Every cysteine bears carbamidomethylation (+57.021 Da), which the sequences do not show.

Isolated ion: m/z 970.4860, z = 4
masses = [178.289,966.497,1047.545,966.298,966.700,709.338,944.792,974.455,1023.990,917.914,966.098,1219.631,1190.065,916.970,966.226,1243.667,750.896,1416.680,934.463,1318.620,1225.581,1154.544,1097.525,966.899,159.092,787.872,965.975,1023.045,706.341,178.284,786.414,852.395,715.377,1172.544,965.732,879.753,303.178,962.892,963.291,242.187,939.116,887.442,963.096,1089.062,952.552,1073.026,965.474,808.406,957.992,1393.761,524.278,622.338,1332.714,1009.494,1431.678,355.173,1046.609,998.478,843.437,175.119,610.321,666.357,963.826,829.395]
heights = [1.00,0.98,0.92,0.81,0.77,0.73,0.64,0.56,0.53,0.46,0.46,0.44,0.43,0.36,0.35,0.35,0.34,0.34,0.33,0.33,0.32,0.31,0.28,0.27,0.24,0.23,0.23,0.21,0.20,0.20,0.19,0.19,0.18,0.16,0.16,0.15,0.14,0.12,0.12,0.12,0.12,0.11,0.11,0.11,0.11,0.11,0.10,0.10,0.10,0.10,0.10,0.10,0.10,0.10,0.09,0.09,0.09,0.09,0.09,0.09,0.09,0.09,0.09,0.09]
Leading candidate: AVHPLTGEEIPVWAANFVLMEYGTGAVM(+15.99)AVPGHDQR
Confidence: very likely
Modified residues: oxidation on M28
Calculated mass: 3877.8920 Da
Precursor mass error: +5.9 ppm
Backbone bonds with an ion: 17 of 35
Protein: Leucine--tRNA ligase (leuS, Q8XBN8)
Position in protein: 309-344
Protein's organism: Escherichia coli
Stretches of unproven order: A1-E9, P11-V12, G23-A29, P31-D34
Peak identities: 175.119 y1, 303.178 y2, 709.338 y6, 355.173 y6++, 808.406 y7, 706.341 y14++, 787.872 y15++, 852.395 y16++, 917.914 y17++, 974.455 y18++, 1023.990 y19++, 1097.525 y20++, 1154.544 y21++, 1190.065 y22++, 1225.581 y23++, 1318.620 y24++, 1416.680 y26++, 944.792 y26+++, 934.463 b9, 1047.545 b10, 524.278 b10++, 1243.667 b12, 622.338 b12++, 715.377 b13++, 750.896 b14++, 786.414 b15++, 843.437 b16++, 916.970 b17++, 966.497 b18++, 1023.045 b19++, 957.992 b18-NH3++, 965.975 prec-H2O++++, 966.226 prec-NH3++++, 159.092 Imm-W

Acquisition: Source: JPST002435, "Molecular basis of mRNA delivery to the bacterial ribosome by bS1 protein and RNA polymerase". The sample was prepared from Escherichia coli. Sample conditions: fraction: peptide SEC fraction 5. Protein cleavage by trypsin. The measurements used Orbitrap Fusion Lumos as the mass spectrometer and HCD for fragmentation.